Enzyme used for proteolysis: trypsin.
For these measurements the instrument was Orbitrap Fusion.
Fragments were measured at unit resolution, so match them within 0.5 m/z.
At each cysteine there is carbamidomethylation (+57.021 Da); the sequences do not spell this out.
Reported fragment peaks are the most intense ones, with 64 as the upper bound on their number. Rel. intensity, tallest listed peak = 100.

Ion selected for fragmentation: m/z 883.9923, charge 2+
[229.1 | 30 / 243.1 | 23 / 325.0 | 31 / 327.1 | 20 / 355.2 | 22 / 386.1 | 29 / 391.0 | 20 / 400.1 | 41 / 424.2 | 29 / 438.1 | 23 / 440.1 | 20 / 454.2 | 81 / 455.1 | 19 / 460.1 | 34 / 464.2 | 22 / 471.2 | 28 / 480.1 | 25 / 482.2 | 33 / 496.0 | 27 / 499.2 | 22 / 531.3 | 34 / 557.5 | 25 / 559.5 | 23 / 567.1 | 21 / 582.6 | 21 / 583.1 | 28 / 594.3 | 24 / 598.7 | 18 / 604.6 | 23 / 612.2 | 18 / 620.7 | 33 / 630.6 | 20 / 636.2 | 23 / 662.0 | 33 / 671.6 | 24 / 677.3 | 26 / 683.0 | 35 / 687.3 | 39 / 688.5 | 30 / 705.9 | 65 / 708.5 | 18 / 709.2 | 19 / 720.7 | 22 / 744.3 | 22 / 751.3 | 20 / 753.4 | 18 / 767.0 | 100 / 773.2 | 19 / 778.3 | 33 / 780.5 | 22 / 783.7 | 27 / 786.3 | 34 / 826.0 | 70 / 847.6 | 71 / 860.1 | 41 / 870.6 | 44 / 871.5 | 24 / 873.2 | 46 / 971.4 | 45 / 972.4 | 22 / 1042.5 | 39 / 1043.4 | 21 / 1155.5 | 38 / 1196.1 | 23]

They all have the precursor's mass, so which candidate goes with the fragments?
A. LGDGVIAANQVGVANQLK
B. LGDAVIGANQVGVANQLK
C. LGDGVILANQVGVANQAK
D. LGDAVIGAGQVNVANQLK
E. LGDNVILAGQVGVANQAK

Result: E, LGDNVILAGQVGVANQAK. b and y ions matched to peaks: 0 for A, 1 for B, 5 for C, 2 for D and 11 for E.

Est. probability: 99%
Annotated peaks: 460.1 (y4), 531.3 (y5 +A), 687.3 (y7 +GV), 786.3 (y8 +V), 971.4 (y10 +GQ), 1042.5 (y11 +A), 1155.5 (y12 +L), 400.1 (b4), 499.2 (b5 +V), 612.2 (b6 +I), 482.2 (b5-NH3), 594.3 (b6-H2O), 778.3 (b8-H2O), 471.2 (a5), 972.4 (y10 M+1), 1043.4 (y11 M+1)